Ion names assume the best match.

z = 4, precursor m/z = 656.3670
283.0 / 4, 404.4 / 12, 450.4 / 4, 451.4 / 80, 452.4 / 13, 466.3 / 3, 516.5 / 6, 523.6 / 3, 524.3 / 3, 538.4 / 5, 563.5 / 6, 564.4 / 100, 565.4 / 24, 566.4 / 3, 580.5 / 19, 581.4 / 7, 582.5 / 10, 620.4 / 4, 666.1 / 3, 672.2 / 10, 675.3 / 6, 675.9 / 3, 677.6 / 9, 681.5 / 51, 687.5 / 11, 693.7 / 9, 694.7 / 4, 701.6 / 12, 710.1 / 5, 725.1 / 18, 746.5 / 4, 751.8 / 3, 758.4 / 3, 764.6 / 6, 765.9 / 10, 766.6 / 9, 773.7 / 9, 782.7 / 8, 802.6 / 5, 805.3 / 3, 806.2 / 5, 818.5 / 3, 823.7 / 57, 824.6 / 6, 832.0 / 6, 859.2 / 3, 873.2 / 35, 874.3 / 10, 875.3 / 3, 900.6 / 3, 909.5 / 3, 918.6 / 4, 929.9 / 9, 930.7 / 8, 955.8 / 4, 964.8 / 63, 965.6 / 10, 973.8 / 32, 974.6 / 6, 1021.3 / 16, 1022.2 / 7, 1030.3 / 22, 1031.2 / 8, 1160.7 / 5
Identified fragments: 451.4 y1 | 564.4 y2 | 677.6 y3 | 764.6 y4 | 909.5 b5 | 580.5 b7++ | 701.6 b9++ | 765.9 b10++ | 823.7 b11++ | 873.2 b12++ | 973.8 b14++ | 1030.3 b15++ | 964.8 b14-H2O++ | 1021.3 b15-H2O++ | 452.4 y1 isotope | 565.4 y2 isotope
Best match: (itraq8)-IAQEYHLELEDVNSLLK(itraq8) (prob. 0.99)
Modifications: an iTRAQ 8-plex tag on the N-terminus and an iTRAQ 8-plex tag on K17
Molecular formula: C104[13C]14H192N28[15N]2O36
Share of listed intensity explained: 60%
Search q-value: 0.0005
Protein: NADH dehydrogenase [ubiquinone] 1 alpha subcomplex assembly factor 4 (Ndufaf4, Q9NQR8)
Measured neutral mass: 2621.439 Da

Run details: Taxon: Rattus rattus. Proteins digested, iTRAQ 8-plex labelled, pooled, fractionated by liquid chromatography (fractions each run separately), analysed by LC-MS/MS on LTQ Orbitrap Velos. The protease used was trypsin. The instrument in this experiment was LTQ Orbitrap Velos; ions were fragmented by CID. MS2 resolution: low (0.5 m/z tolerance).